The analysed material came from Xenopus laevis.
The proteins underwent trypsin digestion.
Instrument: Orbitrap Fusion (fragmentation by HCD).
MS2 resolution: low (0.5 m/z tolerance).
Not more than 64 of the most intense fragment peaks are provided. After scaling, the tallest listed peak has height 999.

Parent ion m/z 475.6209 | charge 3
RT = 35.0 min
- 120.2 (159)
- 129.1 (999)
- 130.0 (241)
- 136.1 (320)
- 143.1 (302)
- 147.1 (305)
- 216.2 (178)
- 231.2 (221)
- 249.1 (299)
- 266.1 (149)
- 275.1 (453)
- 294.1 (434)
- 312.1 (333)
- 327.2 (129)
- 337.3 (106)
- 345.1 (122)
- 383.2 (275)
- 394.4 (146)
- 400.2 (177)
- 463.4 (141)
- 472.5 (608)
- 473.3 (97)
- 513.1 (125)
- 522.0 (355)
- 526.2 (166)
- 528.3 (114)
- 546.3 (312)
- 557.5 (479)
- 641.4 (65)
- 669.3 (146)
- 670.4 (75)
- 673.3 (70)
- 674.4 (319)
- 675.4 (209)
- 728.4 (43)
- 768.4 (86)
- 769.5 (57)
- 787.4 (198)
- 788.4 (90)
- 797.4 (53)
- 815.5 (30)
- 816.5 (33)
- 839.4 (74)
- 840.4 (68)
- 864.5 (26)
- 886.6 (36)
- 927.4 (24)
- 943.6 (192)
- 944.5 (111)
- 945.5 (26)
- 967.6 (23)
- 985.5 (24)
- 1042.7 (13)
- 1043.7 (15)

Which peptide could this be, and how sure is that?
[Gln->pyro-Glu]-QTVAVGVIKGVDKK (confidence 99%)

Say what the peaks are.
[(129.1, "y1-H2O"), (147.1, "y1"), (275.1, "y2"), (294.1, "b3-H2O"), (312.1, "b3"), (383.2, "b4"), (394.4, "y7++"), (463.4, "y9-H2O++"), (472.5, "y9++"), (522.0, "y10++"), (528.3, "y5-H2O"), (546.3, "y5"), (557.5, "y11++"), (674.4, "y6"), (787.4, "y7"), (788.4, "y7 iso1"), (886.6, "y8"), (943.6, "y9"), (944.5, "y9 iso1"), (1042.7, "y10")]

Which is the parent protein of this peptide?
Elongation factor 1-alpha, oocyte form (eef1ao, P17507), residues 431 to 444; number of other genes with the same peptide: 2.

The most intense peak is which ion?
m/z 129.1 is identified as y1-H2O, representing the last residue (K), charge 1+ after loss of water.

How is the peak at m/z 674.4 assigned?
Peak at m/z 674.4, assigned y6: the last 6 residues (KGVDKK), charge 1+.

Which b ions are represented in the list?
b3 and b4.